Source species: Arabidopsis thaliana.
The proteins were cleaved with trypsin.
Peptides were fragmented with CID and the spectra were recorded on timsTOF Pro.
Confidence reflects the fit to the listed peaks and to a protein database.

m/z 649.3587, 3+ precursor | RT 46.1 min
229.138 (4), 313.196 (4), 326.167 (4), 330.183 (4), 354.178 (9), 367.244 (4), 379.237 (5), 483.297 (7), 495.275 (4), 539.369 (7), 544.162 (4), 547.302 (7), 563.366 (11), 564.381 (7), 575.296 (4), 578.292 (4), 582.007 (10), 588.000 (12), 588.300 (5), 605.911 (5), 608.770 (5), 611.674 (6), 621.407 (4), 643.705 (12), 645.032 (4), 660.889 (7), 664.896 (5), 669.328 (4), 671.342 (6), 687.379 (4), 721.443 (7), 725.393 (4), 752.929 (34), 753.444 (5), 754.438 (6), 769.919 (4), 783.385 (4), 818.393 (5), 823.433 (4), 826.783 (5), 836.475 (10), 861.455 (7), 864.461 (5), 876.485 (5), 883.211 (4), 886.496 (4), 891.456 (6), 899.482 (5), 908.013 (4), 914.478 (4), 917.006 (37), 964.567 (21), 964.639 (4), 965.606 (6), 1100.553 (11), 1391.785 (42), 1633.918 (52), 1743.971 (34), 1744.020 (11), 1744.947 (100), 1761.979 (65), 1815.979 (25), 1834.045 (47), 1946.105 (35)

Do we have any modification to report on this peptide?
No, nothing to report.

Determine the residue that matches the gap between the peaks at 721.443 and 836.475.
The step is 115.032; aspartate (D) has residue mass 115.027 and matches it.

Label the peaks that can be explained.
| m/z | ion |
|---|---|
| 563.366 | y4+ |
| 721.443 | y6+ |
| 836.475 | y7+ |
| 964.567 | y8+ |
| 547.302 | y9++ |
| 1391.785 | y12+ |
| 752.929 | y13++ |
| 1633.918 | y14+ |
| 1761.979 | y15+ |
| 917.006 | y16++ |
| 611.674 | y16+++ |
| 313.196 | b3+ |
| 886.496 | b16++ |
| 687.379 | y12-H2O++ |
| 1743.971 | y15-H2O+ |
| 1744.947 | y15-NH3+ |
| 1815.979 | y16-NH3+ |
| 908.013 | y16-H2O++ |
| 643.705 | precursor-NH3+++ |

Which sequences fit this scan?
* IAQEIANLEKDTGFKLR, 99%